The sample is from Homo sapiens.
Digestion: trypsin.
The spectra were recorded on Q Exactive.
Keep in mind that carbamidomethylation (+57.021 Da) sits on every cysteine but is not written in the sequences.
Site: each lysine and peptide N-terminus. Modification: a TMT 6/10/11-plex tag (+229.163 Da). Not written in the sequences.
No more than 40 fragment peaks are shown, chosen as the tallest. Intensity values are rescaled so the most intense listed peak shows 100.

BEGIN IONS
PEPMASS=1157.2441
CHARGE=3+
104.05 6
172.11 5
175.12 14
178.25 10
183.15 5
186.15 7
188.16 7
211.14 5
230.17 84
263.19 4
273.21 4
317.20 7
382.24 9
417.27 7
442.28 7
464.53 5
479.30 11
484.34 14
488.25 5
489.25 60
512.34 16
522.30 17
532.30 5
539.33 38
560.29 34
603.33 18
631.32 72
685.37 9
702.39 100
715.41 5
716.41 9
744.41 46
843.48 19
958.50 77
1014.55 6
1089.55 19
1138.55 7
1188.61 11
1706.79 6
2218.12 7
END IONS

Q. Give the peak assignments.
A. 702.39 = y6 | 230.17 = tag ion | 958.50 = b8 | 631.32 = b5 | 489.25 = b3 | 744.41 = b6 | 539.33 = y5 | 560.29 = b4 | 1089.55 = b9 | 843.48 = b7 | 603.33 = a5 | 522.30 = y5-NH3 | 512.34 = internal PGK | 175.12 = y1 | 1188.61 = b10 | 716.41 = a6 | 685.37 = y6-NH3 | 1138.55 = y10 | 317.20 = b1 | 442.28 = y4 | 2218.12 = y18-CH4SO | 1706.79 = y15-CH4SO | 104.05 = immonium M | 532.30 = a4 | 183.15 = internal PL-CO | 211.14 = internal PL

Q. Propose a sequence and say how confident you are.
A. SGDAAIVDMVPGKPM[Oxidation]CVESFSDYPPLGR, near certain, 99%

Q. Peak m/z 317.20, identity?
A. The peak at m/z 317.20 comes from b1, that is, the first residue (S), charge 1+.

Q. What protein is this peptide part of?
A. Elongation factor 1-alpha 1 (EEF1A1, P68104), residues 396 to 423 (not unique: other genes encoding it, 1).

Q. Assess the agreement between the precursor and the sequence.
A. The calculated m/z comes out at 1157.2451, for an error of -0.8 ppm.

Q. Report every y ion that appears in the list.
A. y1, y4, y5, y6 and y10.